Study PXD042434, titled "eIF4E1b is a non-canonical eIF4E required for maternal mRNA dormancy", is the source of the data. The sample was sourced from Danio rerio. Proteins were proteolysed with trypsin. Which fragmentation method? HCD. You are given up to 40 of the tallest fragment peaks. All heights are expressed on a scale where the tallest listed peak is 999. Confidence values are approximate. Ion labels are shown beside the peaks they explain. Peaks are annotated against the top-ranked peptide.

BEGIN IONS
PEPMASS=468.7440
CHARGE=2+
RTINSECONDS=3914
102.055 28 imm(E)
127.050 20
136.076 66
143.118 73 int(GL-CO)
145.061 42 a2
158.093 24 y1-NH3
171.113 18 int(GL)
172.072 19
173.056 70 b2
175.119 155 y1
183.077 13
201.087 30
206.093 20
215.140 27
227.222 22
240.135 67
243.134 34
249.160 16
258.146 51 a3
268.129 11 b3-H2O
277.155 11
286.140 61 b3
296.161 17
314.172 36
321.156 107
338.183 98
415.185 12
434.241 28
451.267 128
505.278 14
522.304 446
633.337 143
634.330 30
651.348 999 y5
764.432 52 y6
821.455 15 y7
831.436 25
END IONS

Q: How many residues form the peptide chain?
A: 8 amino acid residues.

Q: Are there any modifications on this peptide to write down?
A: Nope.

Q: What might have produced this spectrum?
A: DGLVTFER
Confidence: very high